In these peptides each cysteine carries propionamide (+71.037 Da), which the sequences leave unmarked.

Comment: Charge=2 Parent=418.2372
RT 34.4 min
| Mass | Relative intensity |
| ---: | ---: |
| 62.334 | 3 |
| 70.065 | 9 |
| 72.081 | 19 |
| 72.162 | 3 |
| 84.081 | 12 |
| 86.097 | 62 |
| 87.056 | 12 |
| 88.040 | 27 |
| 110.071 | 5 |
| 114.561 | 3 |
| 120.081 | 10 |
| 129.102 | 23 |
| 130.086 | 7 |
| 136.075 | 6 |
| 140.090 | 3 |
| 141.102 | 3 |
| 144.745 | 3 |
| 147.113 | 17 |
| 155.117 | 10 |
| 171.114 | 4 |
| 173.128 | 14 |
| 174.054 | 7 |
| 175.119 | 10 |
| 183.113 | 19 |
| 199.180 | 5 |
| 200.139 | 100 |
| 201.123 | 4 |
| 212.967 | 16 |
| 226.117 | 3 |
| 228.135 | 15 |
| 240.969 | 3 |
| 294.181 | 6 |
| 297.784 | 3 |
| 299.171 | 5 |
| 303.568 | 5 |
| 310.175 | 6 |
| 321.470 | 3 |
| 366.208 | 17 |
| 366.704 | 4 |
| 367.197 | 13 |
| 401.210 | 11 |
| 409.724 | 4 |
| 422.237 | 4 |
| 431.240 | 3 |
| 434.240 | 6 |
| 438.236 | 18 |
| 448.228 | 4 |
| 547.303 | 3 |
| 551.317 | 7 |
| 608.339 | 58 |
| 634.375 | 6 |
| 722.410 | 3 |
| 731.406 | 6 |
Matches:
1. NLGLAGYK (confident)
Modified residues: none; Formula: C38H62N10O11; Backbone bonds with an ion: 6 of 7; Measured neutral mass: 834.460 Da; Order not fixed by the main ion series: N1-L2
Peak annotations: 84.081 K-NH3 immonium; 86.097 L/I immonium; 87.056 a1; 129.102 y1-H2O; 130.086 y1-NH3; 136.075 Y immonium; 147.113 y1; 171.114 LG internal; 200.139 a2; 228.135 b2; 299.171 GLAG internal; 310.175 y2; 367.197 y3; 409.724 prec-NH3++; 438.236 y4; 551.317 y5; 608.339 y6

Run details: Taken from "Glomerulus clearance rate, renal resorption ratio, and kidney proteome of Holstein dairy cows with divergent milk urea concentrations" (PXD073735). This one is from Bos taurus. Experimental condition: strain: German Holstein; material: kidney cortex and medulla; medium: total mixed ration, 15% crude protein. Digestion enzyme: trypsin. The instrument in this experiment was Q Exactive HF.